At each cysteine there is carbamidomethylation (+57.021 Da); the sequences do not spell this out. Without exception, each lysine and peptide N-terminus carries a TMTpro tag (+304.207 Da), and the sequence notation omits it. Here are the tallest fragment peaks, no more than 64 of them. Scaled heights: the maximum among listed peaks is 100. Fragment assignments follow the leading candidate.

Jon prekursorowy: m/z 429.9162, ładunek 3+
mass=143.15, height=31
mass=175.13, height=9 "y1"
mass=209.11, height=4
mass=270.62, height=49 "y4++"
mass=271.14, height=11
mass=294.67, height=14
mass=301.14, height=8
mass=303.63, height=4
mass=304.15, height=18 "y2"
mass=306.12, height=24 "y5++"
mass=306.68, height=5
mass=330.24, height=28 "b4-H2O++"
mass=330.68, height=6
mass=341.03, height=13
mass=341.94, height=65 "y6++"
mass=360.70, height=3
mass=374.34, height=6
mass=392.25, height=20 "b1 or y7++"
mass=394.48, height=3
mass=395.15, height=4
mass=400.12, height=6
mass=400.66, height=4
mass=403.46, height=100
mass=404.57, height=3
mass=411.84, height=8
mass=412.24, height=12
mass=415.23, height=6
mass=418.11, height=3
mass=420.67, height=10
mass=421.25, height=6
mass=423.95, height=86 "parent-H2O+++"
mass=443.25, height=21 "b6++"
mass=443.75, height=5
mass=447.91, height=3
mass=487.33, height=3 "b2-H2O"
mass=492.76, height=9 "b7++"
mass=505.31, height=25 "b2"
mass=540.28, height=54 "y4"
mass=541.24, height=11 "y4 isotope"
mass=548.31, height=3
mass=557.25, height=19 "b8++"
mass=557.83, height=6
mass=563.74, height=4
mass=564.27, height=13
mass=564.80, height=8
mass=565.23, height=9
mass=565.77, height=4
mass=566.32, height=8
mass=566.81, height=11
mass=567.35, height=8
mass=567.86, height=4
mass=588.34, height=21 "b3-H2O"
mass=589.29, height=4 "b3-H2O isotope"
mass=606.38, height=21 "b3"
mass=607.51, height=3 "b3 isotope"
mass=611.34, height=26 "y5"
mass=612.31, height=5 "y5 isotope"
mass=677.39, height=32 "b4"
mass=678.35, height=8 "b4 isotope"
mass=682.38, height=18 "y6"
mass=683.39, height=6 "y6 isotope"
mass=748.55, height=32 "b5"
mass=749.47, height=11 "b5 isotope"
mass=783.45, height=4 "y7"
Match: SLTAAHVER [0.99]
Modifications: only the fixed ones
Chemical formula: C49[13C]7H95N15[15N]2O17
Calculated monoisotopic mass: 1286.7267 Da
Error: +0.0 ppm
Matched intensity: 64%
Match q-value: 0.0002
Protein match: Transcriptional regulator, GntR family (KY5_5976, A0A291QHN9)
Species: Streptomyces formicae
Residues the ladder does not order: S1-L2

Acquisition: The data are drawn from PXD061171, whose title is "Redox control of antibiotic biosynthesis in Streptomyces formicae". The sample was sourced from Streptomyces formicae. The sample: material: whole-cell biomass; medium: SFM agar; time: 5 days growth. Protease: trypsin. Instrument = Orbitrap Eclipse; fragmentation = CID. Fragment tolerance: 0.5 m/z.